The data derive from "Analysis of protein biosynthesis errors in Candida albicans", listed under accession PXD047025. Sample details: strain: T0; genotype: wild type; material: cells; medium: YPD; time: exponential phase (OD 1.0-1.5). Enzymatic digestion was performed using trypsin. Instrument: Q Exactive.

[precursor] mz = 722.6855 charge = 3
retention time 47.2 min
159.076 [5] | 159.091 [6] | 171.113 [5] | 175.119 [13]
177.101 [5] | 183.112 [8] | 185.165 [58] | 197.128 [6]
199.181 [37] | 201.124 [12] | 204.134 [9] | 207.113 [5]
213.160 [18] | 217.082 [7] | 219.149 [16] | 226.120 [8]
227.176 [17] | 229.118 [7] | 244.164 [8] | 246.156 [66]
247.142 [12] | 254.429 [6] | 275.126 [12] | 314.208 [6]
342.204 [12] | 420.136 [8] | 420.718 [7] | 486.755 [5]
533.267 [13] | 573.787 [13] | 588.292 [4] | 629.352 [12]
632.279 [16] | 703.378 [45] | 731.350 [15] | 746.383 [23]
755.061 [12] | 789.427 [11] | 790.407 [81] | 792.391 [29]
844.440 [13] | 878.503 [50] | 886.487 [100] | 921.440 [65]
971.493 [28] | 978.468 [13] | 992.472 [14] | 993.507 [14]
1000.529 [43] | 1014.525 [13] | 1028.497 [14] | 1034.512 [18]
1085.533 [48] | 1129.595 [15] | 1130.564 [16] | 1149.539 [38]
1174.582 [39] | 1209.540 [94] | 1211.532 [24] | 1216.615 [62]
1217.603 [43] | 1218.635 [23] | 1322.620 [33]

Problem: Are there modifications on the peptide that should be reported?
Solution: Yes. Present: carbamidomethylation on C10.

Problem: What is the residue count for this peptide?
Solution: It contains 20 residues.

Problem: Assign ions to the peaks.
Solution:
mz,ion
175.12,y1
185.17,a2
213.16,b2
246.16,y2
314.21,a3
342.20,b3
420.14,internal GC(cam)AM
533.27,y5
703.38,y7
790.41,y8
844.44,b7
921.44,y9
992.47,y10
1014.53,b9
1174.58,b10
1209.54,y12
1322.62,y13

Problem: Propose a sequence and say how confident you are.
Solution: IVEIDHHIGC(cam)AMSGLTADAR
Assignment confidence: near certain, 99%

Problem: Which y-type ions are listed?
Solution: y1, y2, y5, y7, y8, y9, y10, y12 and y13.

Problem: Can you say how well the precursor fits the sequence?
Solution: Referenced to the computed m/z of 722.6859, the error is -0.5 ppm.